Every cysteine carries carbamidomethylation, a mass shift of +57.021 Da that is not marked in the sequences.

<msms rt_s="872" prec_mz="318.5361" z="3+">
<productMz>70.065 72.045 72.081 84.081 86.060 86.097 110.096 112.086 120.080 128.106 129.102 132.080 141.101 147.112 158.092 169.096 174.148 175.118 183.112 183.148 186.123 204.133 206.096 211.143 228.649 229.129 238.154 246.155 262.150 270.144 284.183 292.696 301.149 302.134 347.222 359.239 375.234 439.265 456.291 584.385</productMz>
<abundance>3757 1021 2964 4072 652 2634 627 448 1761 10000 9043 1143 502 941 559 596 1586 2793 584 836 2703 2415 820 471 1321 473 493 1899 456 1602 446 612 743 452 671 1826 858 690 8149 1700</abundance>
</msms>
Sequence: KVNRALPR [speculative, 30%]; APKLGQLAR [speculative, 10%]
Observed mass: 952.586 Da
Marked peaks, assuming the first: 70.065 [imm P] | 72.081 [imm V] | 84.081 [imm K-NH3] | 86.097 [imm L/I] | 112.086 [imm R-NH3] | 158.092 [y1-NH3] | 175.118 [y1] | 211.143 [b2-NH3] | 228.649 [y4²⁺] | 439.265 [y4-NH3] | 456.291 [y4]

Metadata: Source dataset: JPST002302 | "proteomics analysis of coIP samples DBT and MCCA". Sample from Mus musculus. The sample: genotype: wild type; treatment: anti-MCCA antibody pull-down. Protein digestion was performed with trypsin. Mass spectrometer Q Exactive, fragmentation HCD.